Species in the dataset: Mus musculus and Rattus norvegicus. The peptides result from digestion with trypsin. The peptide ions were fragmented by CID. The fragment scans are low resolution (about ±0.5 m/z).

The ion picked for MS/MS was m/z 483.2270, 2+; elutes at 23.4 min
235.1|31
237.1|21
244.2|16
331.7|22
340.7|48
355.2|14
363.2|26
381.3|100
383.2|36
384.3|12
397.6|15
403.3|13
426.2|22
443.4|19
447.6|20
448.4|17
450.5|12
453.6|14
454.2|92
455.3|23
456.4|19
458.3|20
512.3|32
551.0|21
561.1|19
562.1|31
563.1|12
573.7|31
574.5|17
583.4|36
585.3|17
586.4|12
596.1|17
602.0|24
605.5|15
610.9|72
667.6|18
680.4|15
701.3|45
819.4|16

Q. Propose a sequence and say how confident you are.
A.
- (-17.03)-QSSPAMPHK - 99%

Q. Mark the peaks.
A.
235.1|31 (none)
237.1|21 (none)
244.2|16 (none)
331.7|22 (none)
340.7|48 (y6^2)
355.2|14 (a4)
363.2|26 (y3-18)
381.3|100 (y3)
383.2|36 (b4)
384.3|12 (none)
397.6|15 (none)
403.3|13 (none)
426.2|22 (a5)
443.4|19 (none)
447.6|20 (none)
448.4|17 (none)
450.5|12 (none)
453.6|14 (none)
454.2|92 (b5)
455.3|23 (b5 13C)
456.4|19 (none)
458.3|20 (none)
512.3|32 (y4)
551.0|21 (none)
561.1|19 (none)
562.1|31 (none)
563.1|12 (none)
573.7|31 (none)
574.5|17 (none)
583.4|36 (y5)
585.3|17 (b6)
586.4|12 (none)
596.1|17 (none)
602.0|24 (none)
605.5|15 (none)
610.9|72 (none)
667.6|18 (none)
680.4|15 (y6)
701.3|45 (none)
819.4|16 (b8)

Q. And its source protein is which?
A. Traf2 and NCK-interacting protein kinase (Tnik, P83510, Mus musculus), residues 517 to 525 (not unique: other genes encoding it, 1).

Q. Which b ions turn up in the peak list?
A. b4, b5, b6 and b8.